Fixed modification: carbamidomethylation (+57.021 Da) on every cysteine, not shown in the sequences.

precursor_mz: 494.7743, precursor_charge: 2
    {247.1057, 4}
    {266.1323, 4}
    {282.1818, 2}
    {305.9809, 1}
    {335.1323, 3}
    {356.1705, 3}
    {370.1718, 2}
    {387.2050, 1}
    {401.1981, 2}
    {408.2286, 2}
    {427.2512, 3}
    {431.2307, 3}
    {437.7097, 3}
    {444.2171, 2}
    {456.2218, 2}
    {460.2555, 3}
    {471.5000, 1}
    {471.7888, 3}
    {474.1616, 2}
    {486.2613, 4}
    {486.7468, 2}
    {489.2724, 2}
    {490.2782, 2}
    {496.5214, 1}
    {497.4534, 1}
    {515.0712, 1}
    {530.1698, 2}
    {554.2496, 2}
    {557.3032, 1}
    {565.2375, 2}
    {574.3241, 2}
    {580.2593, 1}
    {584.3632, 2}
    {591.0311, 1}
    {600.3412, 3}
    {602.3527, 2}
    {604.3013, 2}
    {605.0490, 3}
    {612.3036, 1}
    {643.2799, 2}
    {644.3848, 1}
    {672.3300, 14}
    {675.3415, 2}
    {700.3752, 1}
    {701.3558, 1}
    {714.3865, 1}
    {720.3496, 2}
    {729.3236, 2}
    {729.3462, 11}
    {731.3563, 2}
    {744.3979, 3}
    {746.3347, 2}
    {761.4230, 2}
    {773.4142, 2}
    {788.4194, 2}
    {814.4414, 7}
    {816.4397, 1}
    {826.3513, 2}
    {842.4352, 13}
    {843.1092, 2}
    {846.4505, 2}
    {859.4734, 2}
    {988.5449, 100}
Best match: TRELGDGLK
ID confidence: 99%
Modifications: none; Calculated monoisotopic mass: 987.5349 Da; Error: -0.9 ppm; Measured neutral mass: 987.534 Da; Stretches of unproven order: T1-E3
Labelled peaks:
356.1705: b7-H2O++
370.1718: b3-NH3
387.2050: b3
486.2613: parent-NH3++
489.2724: y5
557.3032: b5
602.3527: y6
672.3300: b6
701.3558: a7
729.3462: b7
814.4414: a8
842.4352: b8
988.5449: parent

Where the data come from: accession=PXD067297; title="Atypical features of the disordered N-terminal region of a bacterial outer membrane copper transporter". This sample is of Caulobacter vibrioides NA1000 origin. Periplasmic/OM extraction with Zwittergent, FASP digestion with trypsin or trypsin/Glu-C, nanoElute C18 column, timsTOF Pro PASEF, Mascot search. Recorded for this sample: strain: NA1000; medium: PYE. Protein digestion was performed with trypsin. Instrument | timsTOF Pro.